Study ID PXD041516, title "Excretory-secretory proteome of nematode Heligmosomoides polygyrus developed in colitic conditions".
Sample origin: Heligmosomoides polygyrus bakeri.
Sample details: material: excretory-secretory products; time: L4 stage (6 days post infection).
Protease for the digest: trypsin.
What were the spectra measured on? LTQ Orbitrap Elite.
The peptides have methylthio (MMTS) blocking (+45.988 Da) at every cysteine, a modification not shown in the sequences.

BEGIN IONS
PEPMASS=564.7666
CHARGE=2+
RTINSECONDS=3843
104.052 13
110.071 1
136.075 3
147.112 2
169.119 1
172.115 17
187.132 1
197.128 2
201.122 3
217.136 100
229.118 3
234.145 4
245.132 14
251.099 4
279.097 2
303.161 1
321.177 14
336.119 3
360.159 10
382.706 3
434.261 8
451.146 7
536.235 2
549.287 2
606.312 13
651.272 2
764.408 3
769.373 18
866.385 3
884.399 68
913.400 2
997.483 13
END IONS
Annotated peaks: 104.05 = imm(M), 136.08 = imm(Y), 147.11 = y1, 201.12 = internal IS, 217.14 = a2, 229.12 = internal ID, 234.15 = y2, 245.13 = b2, 279.10 = internal DY, 321.18 = y3, 336.12 = internal DYG, 360.16 = b3, 434.26 = y4, 451.15 = internal DYGD, 549.29 = y5, 606.31 = y6, 769.37 = y7, 866.39 = y8-H2O, 884.40 = y8, 997.48 = y9
Assignment: MIDYGDISSK
Estimated probability: 0.99
Not ruled out: none found
Formula: C48H77N11O18S
Precursor mass error: +1.6 ppm
Bonds covered: 9 of 9
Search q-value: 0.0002
Order not shown by the fragments: none